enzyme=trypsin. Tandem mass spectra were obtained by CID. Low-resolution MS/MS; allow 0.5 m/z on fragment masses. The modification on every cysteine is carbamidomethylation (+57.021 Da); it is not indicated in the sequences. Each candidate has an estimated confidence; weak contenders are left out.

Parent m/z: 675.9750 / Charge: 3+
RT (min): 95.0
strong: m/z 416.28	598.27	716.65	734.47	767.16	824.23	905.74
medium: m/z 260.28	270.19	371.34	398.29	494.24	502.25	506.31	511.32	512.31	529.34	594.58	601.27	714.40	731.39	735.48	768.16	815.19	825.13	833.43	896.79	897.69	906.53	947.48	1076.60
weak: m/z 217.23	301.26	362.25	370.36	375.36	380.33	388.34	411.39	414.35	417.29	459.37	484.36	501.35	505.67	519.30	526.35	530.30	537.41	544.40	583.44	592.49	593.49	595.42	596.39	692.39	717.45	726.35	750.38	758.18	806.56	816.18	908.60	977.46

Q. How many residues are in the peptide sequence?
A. Number of residues: 18.

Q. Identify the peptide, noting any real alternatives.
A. SEYNTSASVM[+15.9949]DVLSDHVR
How sure: near certain, 99%

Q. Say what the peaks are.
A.
m/z 217.23: b2
m/z 380.33: b3
m/z 411.39: y3
m/z 494.24: b4
m/z 526.35: y4
m/z 544.40: y9 2+
m/z 592.49: b11-H2O 2+
m/z 601.27: b11 2+
m/z 716.65: y13 2+
m/z 726.35: y6
m/z 767.16: y14 2+
m/z 824.23: y15 2+
m/z 905.74: y16 2+